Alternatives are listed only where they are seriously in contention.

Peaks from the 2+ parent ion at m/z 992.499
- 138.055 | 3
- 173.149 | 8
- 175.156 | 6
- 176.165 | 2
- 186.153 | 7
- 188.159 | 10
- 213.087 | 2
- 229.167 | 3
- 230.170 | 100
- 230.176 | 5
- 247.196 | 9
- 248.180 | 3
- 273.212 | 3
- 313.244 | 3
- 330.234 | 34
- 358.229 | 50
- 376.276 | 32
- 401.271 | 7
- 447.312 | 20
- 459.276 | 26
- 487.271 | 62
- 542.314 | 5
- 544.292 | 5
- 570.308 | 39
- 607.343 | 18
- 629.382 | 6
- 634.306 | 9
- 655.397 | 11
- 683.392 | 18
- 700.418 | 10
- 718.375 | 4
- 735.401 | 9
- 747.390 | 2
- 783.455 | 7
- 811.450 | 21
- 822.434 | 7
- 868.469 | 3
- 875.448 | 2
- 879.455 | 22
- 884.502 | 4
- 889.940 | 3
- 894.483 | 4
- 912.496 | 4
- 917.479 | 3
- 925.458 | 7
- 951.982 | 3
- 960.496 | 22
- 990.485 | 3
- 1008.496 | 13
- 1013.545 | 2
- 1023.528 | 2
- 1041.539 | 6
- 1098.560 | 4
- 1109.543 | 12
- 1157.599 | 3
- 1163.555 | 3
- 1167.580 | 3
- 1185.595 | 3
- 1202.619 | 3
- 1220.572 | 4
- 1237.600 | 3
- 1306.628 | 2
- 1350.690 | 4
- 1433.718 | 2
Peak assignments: y1+ at 376.276, y2+ at 447.312, y3+ at 607.343, y4+ at 735.401, y5+ at 822.434, y6+ at 879.455, y7+ at 1008.496, y8+ at 1109.543, y9+ at 1237.600, y10+ at 1350.690, b1+ at 358.229, b2+ at 487.271, b3+ at 634.306, b4+ at 747.390, b5+ at 875.448, y4-NH3+ at 718.375, y7-H2O+ at 990.485, y9-NH3+ at 1220.572, y11-CH4SO+ at 1433.718, b3-CH4SO+ at 570.308, b4-CH4SO+ at 683.392, b5-CH4SO+ at 811.450, b6-CH4SO+ at 912.496, b7-CH4SO+ at 1041.539, b8-CH4SO+ at 1098.560, b9-CH4SO+ at 1185.595, a1+ at 330.234, a2+ at 459.276, p-CH4SO++ at 960.496, intact tag at 230.170
Putative peptide: [TMT6plex]-QEM[Oxidation]LQTEGSQC[Carbamidomethyl]AK[TMT6plex] (0.99)
Molecular formula: C75[13C]8H140N20[15N]2O29S2
Theoretical neutral mass: 1982.9807 Da
Intensity explained: 78%
Protein match: V-type proton ATPase subunit H (Atp6v1h, A0A8I5ZWI2)
Precursor neutral mass: 1982.983 Da
Residues the ladder does not order: none

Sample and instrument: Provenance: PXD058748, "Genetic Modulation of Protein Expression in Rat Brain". Material from Rattus norvegicus was analysed. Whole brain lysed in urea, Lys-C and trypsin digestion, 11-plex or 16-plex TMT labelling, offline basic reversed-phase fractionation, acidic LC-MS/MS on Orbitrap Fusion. Sample details: material: whole brain. The enzyme used for digestion was trypsin. Fragmentation: HCD; instrument: Orbitrap Fusion.